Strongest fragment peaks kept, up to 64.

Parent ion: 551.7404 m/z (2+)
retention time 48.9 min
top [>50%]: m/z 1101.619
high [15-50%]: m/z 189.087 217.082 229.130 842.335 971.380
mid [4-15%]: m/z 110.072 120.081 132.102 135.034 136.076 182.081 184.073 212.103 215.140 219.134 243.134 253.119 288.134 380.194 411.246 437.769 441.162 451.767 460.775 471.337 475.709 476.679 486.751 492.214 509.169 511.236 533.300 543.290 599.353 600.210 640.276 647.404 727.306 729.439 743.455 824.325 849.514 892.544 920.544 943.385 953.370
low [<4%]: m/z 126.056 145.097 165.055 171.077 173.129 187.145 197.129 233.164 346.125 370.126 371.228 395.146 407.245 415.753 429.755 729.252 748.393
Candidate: IEHMESDEL - 99%
Modified residues: none; Formula: C45H71N11O19S; Precursor mass error: +1.3 ppm; Matched intensity: 25%; Cleavages seen: 7 of 8; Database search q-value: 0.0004; Source protein: E3 ubiquitin-protein ligase BRE1B (RNF40, O75150); Position in protein: 427-435; Organism: Homo sapiens; Residues the ladder does not order: I1-E2
Fragment assignments:
- 110.072: imm H
- 132.102: y1
- 215.140: a2
- 243.134: b2
- 380.194: b3
- 511.236: b4
- 640.276: b5
- 727.306: b6
- 824.325: b7-H2O
- 842.335: b7
- 943.385: a8
- 953.370: b8-H2O
- 971.380: b8

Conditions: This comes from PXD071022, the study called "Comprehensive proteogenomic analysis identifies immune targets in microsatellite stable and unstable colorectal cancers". The specimen is from Homo sapiens. Conditions of this sample: material: primary tumor tissue (colon); clinical group: colorectal adenocarcinoma; extract: HLA class I peptides (W6/32 immunoprecipitation). Enzyme: none (no digestion step). Measurements were performed with Orbitrap Ascend as the instrument.